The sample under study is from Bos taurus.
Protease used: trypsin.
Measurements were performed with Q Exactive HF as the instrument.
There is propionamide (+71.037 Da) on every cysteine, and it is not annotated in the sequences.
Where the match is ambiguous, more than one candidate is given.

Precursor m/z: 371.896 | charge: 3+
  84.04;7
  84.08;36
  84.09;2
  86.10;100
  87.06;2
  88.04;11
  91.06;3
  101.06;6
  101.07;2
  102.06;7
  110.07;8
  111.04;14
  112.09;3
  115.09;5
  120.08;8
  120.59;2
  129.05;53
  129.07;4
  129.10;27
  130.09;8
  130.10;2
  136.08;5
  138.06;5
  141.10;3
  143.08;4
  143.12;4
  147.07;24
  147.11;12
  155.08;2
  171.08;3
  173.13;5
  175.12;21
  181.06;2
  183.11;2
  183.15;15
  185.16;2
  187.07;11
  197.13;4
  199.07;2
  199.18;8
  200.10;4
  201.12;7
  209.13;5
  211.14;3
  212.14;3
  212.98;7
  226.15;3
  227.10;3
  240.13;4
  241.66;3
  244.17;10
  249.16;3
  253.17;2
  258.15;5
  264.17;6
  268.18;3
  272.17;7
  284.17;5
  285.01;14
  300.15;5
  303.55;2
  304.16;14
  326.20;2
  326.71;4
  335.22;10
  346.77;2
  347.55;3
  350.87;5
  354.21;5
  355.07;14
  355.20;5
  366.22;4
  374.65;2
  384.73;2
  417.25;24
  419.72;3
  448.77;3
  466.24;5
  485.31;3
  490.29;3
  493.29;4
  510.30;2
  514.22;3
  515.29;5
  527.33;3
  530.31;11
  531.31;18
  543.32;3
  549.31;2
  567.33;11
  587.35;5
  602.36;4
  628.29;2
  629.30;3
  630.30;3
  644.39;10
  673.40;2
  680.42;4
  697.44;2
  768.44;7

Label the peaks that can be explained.
175.12 is y1; 304.16 is y2; 417.25 is y3; 209.13 is y3++; 587.35 is y5; 493.29 is y8++; 527.33 is b4; 264.17 is b4++; 697.44 is b6; 268.18 is b2-NH3; 510.30 is b4-NH3; 567.33 is b5-NH3; 284.17 is b5-NH3++; 680.42 is b6-NH3; 366.22 is p-NH3+++; 300.15 is IEG internal; 84.04 is imm E-H2O; 84.08 is imm K-NH3; 86.10 is imm L/I; 102.06 is imm E; 112.09 is imm R-NH3

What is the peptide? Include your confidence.
* KRIEGLIER, 99%